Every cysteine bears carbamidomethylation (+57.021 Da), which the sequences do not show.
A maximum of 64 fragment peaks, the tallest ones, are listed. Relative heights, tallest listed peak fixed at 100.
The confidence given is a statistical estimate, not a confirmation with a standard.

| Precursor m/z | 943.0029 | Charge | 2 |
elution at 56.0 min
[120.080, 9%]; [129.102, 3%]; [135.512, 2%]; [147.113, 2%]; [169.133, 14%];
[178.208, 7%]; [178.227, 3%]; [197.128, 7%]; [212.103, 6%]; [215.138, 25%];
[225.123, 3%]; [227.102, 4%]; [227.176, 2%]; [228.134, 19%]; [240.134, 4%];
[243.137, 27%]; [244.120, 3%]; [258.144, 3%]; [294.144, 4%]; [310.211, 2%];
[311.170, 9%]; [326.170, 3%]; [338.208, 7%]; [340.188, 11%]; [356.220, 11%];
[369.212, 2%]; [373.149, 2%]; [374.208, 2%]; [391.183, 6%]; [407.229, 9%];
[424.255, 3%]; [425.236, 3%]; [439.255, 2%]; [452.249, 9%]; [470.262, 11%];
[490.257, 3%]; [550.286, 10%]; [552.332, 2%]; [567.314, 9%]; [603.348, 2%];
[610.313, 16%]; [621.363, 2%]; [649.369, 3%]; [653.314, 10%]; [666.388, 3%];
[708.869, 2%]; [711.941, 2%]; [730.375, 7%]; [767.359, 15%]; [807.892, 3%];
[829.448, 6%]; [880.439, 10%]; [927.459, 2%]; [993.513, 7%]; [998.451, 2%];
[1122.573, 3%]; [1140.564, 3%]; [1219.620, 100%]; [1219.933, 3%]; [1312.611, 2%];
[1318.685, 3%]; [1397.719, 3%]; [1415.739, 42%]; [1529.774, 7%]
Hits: {"ELLNPVPEIINYVDEK": "99%"}
PTMs: none; Calculated mass: 1883.9880 Da; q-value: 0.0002; Neutral mass: 1883.991 Da; Order not fixed by the main ion series: E1-L2, D14-E15
Labelled peaks:
* 147.113 = y1
* 391.183 = y3
* 490.257 = y4
* 653.314 = y5
* 767.359 = y6
* 880.439 = y7
* 993.513 = y8
* 1122.573 = y9
* 1219.620 = y10
* 610.313 = y10^2
* 1318.685 = y11
* 1415.739 = y12
* 1529.774 = y13
* 243.137 = b2
* 356.220 = b3
* 470.262 = b4
* 567.314 = b5
* 666.388 = b6
* 129.102 = y1-H2O
* 258.144 = y2-H2O
* 1397.719 = y12-H2O
* 225.123 = b2-H2O
* 338.208 = b3-H2O
* 452.249 = b4-H2O
* 550.286 = b5-NH3
* 215.138 = a2
* 169.133 = internal PV-CO
* 197.128 = internal PV
* 212.103 = internal NP
* 227.102 = internal PE
* 227.176 = internal LL
* 228.134 = internal LN
* 311.170 = internal NPV
* 326.170 = internal VPE
* 340.188 = internal PEI
* 424.255 = internal LNPV
* 439.255 = internal VPEI
* 730.375 = internal PEIINY

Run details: Spectra from Orbitrap Fusion ETD, fragmentation method HCD. The sample consists of synthetic peptides.